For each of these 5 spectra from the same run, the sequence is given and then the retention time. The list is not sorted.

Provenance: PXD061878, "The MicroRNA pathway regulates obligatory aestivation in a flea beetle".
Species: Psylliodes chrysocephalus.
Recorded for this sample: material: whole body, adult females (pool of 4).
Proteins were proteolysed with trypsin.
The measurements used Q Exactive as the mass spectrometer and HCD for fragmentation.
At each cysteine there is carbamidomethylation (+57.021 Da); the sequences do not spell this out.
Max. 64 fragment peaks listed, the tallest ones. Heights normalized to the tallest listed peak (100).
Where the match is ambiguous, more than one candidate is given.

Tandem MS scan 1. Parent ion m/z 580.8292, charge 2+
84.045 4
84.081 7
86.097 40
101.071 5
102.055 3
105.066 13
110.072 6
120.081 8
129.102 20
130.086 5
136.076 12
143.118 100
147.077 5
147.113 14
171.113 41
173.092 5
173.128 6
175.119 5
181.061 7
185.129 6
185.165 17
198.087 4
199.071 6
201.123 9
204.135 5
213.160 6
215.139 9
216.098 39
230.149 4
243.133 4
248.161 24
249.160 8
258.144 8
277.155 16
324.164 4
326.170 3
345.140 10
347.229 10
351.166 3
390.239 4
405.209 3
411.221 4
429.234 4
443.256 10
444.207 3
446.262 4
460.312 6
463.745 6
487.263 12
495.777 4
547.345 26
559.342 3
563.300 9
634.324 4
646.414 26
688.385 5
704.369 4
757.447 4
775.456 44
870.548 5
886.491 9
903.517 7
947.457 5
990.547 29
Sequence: GISQEVSLVTK - very high, 99%
Ion assignments: imm E-H2O at 84.05, imm K-NH3 at 84.08, imm L/I at 86.10, imm Q at 101.07, imm E at 102.06, y1-H2O at 129.10, y1-NH3 at 130.09, a2 at 143.12, y1 at 147.11, b2 at 171.11, IS-CO internal at 173.13, LV-CO internal at 185.17, SQ-H2O internal at 198.09, IS internal at 201.12, LV internal at 213.16, SQ internal at 216.10, a3 at 230.15, y2 at 248.16, b3 at 258.14, SQE internal at 345.14, y3 at 347.23, EVSL internal at 429.23, y8-H2O²⁺ at 443.26, SQEV internal at 444.21, y4 at 460.31, y9-NH3²⁺ at 487.26, y9²⁺ at 495.78, y5 at 547.35, y6 at 646.41, y7-H2O at 757.45, y7 at 775.46, y8-NH3 at 886.49, y8 at 903.52, y9 at 990.55
Probably mixed in: VSHVSTGGGASLELLEGK (3+, m/z 580.98): y2 at 204.14, b3 at 324.16, y4 at 446.26, y5 at 559.34, y6 at 688.39
Eluted at 33.7 min

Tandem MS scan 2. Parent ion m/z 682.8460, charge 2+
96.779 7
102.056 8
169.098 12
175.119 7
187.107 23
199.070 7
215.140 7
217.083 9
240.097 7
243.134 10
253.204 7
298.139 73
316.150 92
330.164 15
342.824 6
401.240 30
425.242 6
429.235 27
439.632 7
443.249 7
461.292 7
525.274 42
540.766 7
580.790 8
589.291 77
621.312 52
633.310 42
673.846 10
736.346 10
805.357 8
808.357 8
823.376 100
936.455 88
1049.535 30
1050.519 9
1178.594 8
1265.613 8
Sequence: VSEILSDCGTRK - very high, 99%
Ion assignments: imm E at 102.06, b2-H2O at 169.10, b2 at 187.11, SE-H2O internal at 199.07, EI-CO internal at 215.14, SE internal at 217.08, EI internal at 243.13, b3-H2O at 298.14, b3 at 316.15, SEI internal at 330.16, a4 at 401.24, b4 at 429.24, SEIL internal at 443.25, y9²⁺ at 525.27, y10-H2O²⁺ at 580.79, y5 at 621.31, y11²⁺ at 633.31, precursor-H2O²⁺ at 673.85, y6 at 736.35, y7-H2O at 805.36, y7 at 823.38, y8 at 936.46, y9 at 1049.54, y10 at 1178.59, y11 at 1265.61
Eluted at 17.5 min

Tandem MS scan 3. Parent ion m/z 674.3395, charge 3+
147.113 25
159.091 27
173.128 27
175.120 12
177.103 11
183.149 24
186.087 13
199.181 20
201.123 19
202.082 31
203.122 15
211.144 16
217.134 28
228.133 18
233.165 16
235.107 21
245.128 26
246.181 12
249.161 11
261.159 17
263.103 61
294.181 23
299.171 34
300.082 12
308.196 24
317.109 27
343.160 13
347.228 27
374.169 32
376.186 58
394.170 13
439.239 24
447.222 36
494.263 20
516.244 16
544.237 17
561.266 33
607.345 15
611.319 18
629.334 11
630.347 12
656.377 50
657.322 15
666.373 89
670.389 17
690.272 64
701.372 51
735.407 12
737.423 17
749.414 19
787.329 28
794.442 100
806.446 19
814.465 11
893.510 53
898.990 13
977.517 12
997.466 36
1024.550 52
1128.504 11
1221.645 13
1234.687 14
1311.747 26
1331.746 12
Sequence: SNDPFEPPIMVGNYLTVK - very high, 99%
Ion assignments: y1 at 147.11, b2 at 202.08, y2 at 246.18, b3-NH3 at 300.08, PPI internal at 308.20, b3 at 317.11, y3 at 347.23, PFE internal at 374.17, PPIM internal at 439.24, y12²⁺ at 666.37, b6 at 690.27, y6 at 737.42, b7 at 787.33, y7 at 794.44, y8 at 893.51, b9 at 997.47, y9 at 1024.55, b10 at 1128.50, y11 at 1234.69, y12 at 1331.75
Eluted at 75.7 min

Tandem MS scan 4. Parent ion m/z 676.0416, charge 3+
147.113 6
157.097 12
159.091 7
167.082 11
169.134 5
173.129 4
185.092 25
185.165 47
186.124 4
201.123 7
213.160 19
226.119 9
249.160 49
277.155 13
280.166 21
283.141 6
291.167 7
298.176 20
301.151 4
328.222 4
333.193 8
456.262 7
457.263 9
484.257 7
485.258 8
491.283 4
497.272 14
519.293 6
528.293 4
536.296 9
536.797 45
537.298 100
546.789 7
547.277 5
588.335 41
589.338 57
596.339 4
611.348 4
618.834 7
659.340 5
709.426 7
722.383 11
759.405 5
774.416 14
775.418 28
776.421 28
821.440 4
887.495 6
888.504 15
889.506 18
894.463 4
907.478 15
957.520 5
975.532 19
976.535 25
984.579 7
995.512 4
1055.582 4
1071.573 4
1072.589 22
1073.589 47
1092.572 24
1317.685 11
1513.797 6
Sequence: IVDGKPVPQPTDFISVWK - very high, 99%
Ion assignments: y1 at 147.11, imm W at 159.09, a2 at 185.17, b2 at 213.16, y2 at 333.19, y4 at 519.29, y9²⁺ at 546.79, y11²⁺ at 659.34, b7 at 709.43, y14²⁺ at 821.44, y7 at 894.46, y16²⁺ at 907.48, y8 at 995.51, y9 at 1092.57, y11 at 1317.69, y13 at 1513.80
Eluted at 60.7 min

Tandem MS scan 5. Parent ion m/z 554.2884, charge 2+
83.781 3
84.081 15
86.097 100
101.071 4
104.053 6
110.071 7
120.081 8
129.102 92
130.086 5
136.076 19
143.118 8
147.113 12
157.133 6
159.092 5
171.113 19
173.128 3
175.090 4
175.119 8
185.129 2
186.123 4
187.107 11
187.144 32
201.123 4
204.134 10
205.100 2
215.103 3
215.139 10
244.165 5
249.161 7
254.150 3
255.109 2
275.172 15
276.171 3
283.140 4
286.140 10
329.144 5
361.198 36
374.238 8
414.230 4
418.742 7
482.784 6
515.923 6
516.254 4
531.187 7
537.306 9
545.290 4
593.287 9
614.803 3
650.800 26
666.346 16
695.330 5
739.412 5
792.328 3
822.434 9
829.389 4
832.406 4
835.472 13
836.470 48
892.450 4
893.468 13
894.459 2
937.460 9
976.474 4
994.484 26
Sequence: IGDGVEYVAGK - very high, 99%
Ion assignments: imm K-NH3 at 84.08, imm L/I at 86.10, y1-H2O at 129.10, y1-NH3 at 130.09, imm Y at 136.08, a2 at 143.12, y1 at 147.11, b2 at 171.11, y2-H2O at 186.12, y2-NH3 at 187.11, y2 at 204.13, y3 at 275.17, b3 at 286.14, GDGV internal at 329.14, y4 at 374.24, y5 at 537.31, y6 at 666.35, y8 at 822.43, y9 at 937.46, y10-H2O at 976.47, y10 at 994.48
Eluted at 25.7 min